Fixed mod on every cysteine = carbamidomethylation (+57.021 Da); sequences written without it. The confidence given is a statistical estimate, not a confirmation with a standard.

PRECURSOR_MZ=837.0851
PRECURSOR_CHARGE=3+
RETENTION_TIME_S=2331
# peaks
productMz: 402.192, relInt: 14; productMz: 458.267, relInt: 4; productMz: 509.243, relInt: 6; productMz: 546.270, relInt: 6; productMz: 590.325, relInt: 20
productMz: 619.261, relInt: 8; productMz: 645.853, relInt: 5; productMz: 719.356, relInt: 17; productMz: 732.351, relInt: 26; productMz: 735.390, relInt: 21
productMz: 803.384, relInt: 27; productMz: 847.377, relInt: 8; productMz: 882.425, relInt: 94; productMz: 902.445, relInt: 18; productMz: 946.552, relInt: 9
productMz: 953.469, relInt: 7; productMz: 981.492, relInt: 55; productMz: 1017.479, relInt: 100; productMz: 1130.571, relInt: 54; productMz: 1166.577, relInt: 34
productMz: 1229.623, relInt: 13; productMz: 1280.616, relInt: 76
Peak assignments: 1017.479 [b10], 882.425 [y7], 1280.616 [y11], 981.492 [y8], 1130.571 [b11], 1166.577 [y10], 803.384 [b8], 732.351 [b7], 590.325 [y5], 902.445 [b9], 719.356 [y6], 1229.623 [b12], 619.261 [b6], 546.270 [y9-H2O 2+], 458.267 [y4-H2O]
Rank 1: LGPGM[Oxidation]M[Oxidation]IAVDLVNGQVYENTEVK
How sure: very strong
Modified residues: oxidation on M5 and oxidation on M6 | Elemental formula: C108H177N27O37S2 | Monoisotopic mass: 2508.2240 Da | Precursor error: +3.8 ppm | Matched intensity: 89% | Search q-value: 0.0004 | Precursor neutral mass: 2508.233 Da | Residues the ladder does not order: L1-M6, G14-Q15, N19-K23

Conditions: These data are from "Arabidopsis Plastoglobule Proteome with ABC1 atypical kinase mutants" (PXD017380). Sampled organism(s): Arabidopsis thaliana. The sample: strain: Col-0; time: 2.5 weeks growth; medium: soil, 16 hour photoperiod. Proteins were digested with trypsin. Measured on Q Exactive.